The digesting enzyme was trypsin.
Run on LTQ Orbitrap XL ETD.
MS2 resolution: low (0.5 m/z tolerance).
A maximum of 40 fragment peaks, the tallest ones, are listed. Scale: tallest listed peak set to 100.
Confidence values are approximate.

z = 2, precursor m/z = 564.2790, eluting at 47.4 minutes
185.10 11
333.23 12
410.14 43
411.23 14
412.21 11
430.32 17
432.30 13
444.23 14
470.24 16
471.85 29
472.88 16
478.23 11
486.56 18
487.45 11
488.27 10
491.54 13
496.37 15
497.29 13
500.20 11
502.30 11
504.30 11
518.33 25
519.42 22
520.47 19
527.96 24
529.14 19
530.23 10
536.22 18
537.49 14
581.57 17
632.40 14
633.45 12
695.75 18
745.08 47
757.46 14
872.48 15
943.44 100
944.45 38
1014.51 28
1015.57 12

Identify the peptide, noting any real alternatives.
IAADNFYWK
Probability: 99%

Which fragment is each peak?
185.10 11 b2
333.23 12 y2
410.14 43 ?
411.23 14 ?
412.21 11 ?
430.32 17 ?
432.30 13 ?
444.23 14 ?
470.24 16 ?
471.85 29 ?
472.88 16 ?
478.23 11 y3-H2O
486.56 18 ?
487.45 11 ?
488.27 10 ?
491.54 13 ?
496.37 15 y3
497.29 13 ?
500.20 11 ?
502.30 11 ?
504.30 11 ?
518.33 25 ?
519.42 22 ?
520.47 19 ?
527.96 24 ?
529.14 19 ?
530.23 10 ?
536.22 18 ?
537.49 14 ?
581.57 17 ?
632.40 14 b6
633.45 12 ?
695.75 18 ?
745.08 47 ?
757.46 14 y5
872.48 15 y6
943.44 100 y7
944.45 38 y7 13C
1014.51 28 y8
1015.57 12 y8 13C

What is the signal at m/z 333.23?
m/z 333.23 represents y2, namely the last 2 residues (WK), charge 1+.

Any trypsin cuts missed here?
None were missed.

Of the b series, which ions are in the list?
b2 and b6.